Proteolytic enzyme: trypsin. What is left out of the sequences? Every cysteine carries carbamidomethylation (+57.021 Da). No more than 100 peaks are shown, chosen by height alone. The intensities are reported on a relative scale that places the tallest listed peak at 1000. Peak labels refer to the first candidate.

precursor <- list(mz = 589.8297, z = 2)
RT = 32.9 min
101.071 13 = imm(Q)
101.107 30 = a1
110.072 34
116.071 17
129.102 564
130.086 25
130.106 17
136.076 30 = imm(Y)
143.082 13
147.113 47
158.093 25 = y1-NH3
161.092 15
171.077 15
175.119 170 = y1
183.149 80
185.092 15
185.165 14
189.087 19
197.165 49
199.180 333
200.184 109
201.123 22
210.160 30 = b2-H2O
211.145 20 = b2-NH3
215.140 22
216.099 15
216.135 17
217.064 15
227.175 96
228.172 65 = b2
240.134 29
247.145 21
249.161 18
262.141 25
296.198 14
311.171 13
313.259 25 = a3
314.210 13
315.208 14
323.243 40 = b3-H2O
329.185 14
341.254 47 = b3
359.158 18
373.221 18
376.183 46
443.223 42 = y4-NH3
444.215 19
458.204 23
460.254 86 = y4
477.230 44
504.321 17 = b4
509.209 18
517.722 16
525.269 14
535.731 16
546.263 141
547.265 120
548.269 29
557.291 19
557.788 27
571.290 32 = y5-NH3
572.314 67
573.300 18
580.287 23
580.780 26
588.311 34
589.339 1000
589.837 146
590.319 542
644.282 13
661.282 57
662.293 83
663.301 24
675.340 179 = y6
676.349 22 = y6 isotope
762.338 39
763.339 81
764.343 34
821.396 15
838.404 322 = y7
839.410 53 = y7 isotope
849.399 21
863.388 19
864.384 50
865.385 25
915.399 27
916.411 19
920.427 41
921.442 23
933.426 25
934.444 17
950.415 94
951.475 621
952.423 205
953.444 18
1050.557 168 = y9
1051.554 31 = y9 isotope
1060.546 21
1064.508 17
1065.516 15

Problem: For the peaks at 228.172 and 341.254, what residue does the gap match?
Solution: The interval measures 113.082 and matches leucine or isoleucine (L/I), residue mass 113.084.

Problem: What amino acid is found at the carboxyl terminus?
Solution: It is arginine (R).

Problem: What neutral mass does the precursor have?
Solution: 1177.645 Da, the result of (m/z minus 1.00728) times 2.

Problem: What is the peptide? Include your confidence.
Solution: KVIYSQPSTR (confident)

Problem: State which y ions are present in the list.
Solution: y1, y4, y6, y7 and y9.

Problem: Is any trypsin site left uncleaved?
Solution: Yes; the enzyme missed 1, after K1.

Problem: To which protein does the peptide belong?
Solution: Junctional adhesion molecule A (F11r, O88792), residues 278 to 287.